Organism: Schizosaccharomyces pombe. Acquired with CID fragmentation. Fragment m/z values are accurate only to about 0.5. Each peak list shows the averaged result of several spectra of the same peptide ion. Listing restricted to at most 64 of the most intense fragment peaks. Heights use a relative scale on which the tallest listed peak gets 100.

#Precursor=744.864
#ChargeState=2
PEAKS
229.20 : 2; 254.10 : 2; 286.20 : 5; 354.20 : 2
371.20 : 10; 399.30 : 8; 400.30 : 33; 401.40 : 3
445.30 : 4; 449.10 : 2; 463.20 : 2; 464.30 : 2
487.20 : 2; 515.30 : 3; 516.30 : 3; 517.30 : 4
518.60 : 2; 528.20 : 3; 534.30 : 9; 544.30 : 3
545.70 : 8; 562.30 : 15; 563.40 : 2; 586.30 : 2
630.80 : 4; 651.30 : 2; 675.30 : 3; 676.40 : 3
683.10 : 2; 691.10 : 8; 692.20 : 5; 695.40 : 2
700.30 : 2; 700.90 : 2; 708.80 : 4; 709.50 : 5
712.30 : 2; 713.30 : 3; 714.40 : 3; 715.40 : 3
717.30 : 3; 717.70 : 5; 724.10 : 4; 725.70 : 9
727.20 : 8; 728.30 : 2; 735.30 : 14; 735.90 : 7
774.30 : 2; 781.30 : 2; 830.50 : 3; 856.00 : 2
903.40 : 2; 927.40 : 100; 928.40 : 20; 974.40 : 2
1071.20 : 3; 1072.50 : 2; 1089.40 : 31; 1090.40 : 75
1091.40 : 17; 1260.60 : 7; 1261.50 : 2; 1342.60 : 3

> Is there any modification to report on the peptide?
No, none.

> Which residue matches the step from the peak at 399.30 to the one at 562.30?
For a gap of 163.00, the match is tyrosine (Y), with residue mass 163.06.

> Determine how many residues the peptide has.
14 amino acid residues.

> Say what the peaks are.
371.20 a4 | 399.30 b4 | 400.30 y4 | 401.40 y4 13C | 464.30 y9++ | 515.30 y5 | 534.30 a5 | 544.30 b5-H2O | 545.70 y10++ | 562.30 b5 | 563.40 b5 13C | 586.30 y6 | 630.80 y12++ | 715.40 y7 | 735.90 precursor-H2O++ | 774.30 b7 | 830.50 y8 | 903.40 b8 | 927.40 y9 | 928.40 y9 13C | 974.40 b9 | 1072.50 y10-H2O | 1089.40 b10 | 1090.40 y10 | 1091.40 y10 13C | 1260.60 y12 | 1261.50 y12 13C | 1342.60 b13

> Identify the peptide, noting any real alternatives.
VEGIYPDEADPGVK [high]

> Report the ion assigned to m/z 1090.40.
Peak m/z 1090.40 -> y10: the last 10 residues (YPDEADPGVK), charge 1+.

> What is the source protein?
rRNA processing protein rcl1 (rcl1, Q09870), residues 31 to 44.

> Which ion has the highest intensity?
mz=927.40; ion=y9; description=the last 9 residues (PDEADPGVK), charge 1+